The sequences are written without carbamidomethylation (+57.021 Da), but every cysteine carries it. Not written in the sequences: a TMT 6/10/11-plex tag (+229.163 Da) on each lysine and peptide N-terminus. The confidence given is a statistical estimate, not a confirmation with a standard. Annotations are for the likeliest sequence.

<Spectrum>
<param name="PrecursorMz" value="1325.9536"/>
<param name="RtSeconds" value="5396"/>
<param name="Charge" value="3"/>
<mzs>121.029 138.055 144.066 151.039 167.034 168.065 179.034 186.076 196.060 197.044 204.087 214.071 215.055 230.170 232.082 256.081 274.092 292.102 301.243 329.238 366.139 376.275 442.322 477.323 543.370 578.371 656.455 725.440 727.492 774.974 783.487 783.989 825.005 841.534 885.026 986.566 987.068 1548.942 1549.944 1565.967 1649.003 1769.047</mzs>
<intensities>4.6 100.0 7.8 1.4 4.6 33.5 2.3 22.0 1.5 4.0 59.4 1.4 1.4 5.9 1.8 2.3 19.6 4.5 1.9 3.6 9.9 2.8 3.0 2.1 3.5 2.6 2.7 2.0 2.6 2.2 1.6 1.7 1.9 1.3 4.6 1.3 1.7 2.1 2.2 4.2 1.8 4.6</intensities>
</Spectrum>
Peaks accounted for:
y1 376.275
y2 477.323
y3 578.371
y4 725.440
b1 329.238
b2 442.322
b3 543.370
b4 656.455
b5 727.492
b6 841.534
a1 301.243
HexNAc fragment 138.055
HexNAc fragment 144.066
HexNAc-2H2O 168.065
HexNAc-H2O 186.076
HexNAc 204.087
NeuAc-H2O 274.092
NeuAc 292.102
HexHexNAc 366.139
Y0^2+ 783.487
Y1^2+ 885.026
Y2^2+ 986.566
Y0 1565.967
Y1 1769.047
tag ion 230.170
Y0^2+ iso1 783.989
Y2^2+ iso1 987.068
Shortlist: {"VLTLAN[Glycan:HexNAc5Hex5NeuAc2]FTTK picked at isotope +2": "90%"}
PTMs: an N-glycan of composition HexNAc5Hex5NeuAc2 on N6
Elemental formula: C159[13C]8H275N21[15N]2O85
Theoretical neutral mass: 3972.8112 Da
Cleavages seen: 9 of 9
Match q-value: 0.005
From protein: Thy-1 membrane glycoprotein (Thy1, P01831)
Residues: 89-98
Taxon: Mus musculus
Neutral mass: 3974.839 Da (M+2 peak)

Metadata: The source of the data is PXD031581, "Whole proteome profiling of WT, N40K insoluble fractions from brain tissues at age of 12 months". Species: Mus musculus. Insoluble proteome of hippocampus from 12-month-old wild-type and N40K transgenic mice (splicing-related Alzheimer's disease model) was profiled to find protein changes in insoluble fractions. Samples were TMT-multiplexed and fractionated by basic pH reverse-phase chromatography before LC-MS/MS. Sample conditions: run type: fraction series; material: hippocampus; time: 12 months of age; extract: RIPA-insoluble fraction (8 M urea, 2% SDS); tmt mix: wild type and N40K transgenic; fraction: 30. The protease used was trypsin. MS2 spectra: HCD, acquired on Q Exactive HF.